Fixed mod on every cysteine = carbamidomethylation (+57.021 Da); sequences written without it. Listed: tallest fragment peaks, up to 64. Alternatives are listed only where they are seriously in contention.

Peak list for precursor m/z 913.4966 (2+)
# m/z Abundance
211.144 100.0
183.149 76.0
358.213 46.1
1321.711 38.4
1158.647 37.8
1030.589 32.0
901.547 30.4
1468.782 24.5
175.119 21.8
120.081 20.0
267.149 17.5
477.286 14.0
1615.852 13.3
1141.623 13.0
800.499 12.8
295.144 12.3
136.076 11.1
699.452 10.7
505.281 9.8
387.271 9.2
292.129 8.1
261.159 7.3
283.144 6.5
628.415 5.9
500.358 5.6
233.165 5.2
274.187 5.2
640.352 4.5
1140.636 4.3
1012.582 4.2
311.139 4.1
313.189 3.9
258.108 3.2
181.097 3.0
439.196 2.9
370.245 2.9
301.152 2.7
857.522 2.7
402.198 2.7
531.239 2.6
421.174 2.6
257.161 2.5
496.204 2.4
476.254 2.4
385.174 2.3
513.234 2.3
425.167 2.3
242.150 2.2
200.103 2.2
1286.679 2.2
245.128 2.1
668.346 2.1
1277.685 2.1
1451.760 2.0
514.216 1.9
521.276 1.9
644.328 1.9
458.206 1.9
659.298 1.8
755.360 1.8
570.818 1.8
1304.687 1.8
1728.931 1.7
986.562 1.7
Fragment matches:
b2	211.144
a2	183.149
b3	358.213
y11	1321.711
y10	1158.647
y9	1030.589
y8	901.547
y12	1468.782
y1	175.119
F immonium	120.081
FF-CO internal	267.149
a4	477.286
y13	1615.852
y10-NH3	1141.623
y7	800.499
FF internal	295.144
Y immonium	136.076
y6	699.452
b4	505.281
y3	387.271
YQ internal	292.129
LF internal	261.159
FY-CO internal	283.144
y5	628.415
y4	500.358
LF-CO internal	233.165
y2	274.187
a5	640.352
y10-H2O	1140.636
y9-H2O	1012.582
FY internal	311.139
AQI internal	313.189
QE internal	258.108
FYQ internal	439.196
y3-NH3	370.245
TAQ internal	301.152
TTAQ internal	402.198
YQE internal	421.174
y2-NH3	257.161
QI internal	242.150
AQ internal	200.103
b5	668.346
y12-NH3	1451.760
FFY internal	458.206
y10-H2O²⁺	570.818
y11-NH3	1304.687
y14	1728.931
Peptide: PLFFYQETTAQILVR
Conf.: very strong
Calculated monoisotopic mass: 1824.9774 Da | Precursor neutral mass: 1824.979 Da | Order not shown by the fragments: none

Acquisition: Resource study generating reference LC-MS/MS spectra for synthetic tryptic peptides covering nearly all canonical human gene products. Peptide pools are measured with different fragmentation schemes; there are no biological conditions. Sample details: run type: standard. The peptide ions were fragmented by HCD. Sample: chemically synthesised peptides.